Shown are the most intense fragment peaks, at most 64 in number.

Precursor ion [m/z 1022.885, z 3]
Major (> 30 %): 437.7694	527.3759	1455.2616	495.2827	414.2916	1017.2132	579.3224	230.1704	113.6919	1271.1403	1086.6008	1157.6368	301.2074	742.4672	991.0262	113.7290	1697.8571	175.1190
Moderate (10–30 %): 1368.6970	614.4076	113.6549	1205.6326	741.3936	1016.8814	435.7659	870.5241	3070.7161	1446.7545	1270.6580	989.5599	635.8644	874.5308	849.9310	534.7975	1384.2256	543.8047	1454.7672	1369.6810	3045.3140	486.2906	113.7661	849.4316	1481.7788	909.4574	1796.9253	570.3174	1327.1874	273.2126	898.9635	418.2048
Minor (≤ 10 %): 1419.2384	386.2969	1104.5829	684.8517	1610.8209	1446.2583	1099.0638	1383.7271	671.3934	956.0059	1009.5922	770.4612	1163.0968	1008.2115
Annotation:
mz,ion
175.1190,y1
418.2048,y3
874.5308,y5
437.7694,y5^2
989.5599,y6
495.2827,y6^2
1104.5829,y7
1205.6326,y8
1368.6970,y9
684.8517,y9^2
1481.7788,y10
741.3936,y10^2
1610.8209,y11
1697.8571,y12
849.4316,y12^2
1796.9253,y13
898.9635,y13^2
991.0262,y15^2
1099.0638,y17^2
1163.0968,y18^2
1327.1874,y21^2
1383.7271,y22^2
301.2074,b1
414.2916,b2
527.3759,b3
614.4076,b4
742.4672,b5
870.5241,b6
1086.6008,b8
1157.6368,b9
1446.7545,b22^2
273.2126,a1
386.2969,a2
1016.8814,prec-18^3
1017.2132,prec-17^3
230.1704,tag ion
849.9310,y12^2 isotope
1384.2256,y22^2 isotope
Ranking:
  [+229.1629]-ALISQQTDALVSELYTDDK[+229.1629]VNER [very strong, 99%]
Formula: C127[13C]8H222N32[15N]2O46 | Calculated mass: 3065.6287 Da | Bonds covered: 19 of 22 | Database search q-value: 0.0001

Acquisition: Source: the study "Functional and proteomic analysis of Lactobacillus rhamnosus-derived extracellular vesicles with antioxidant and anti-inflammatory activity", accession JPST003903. The biological material was derived from Lacticaseibacillus rhamnosus. Protein digestion was performed with trypsin. The fragments were produced by HCD.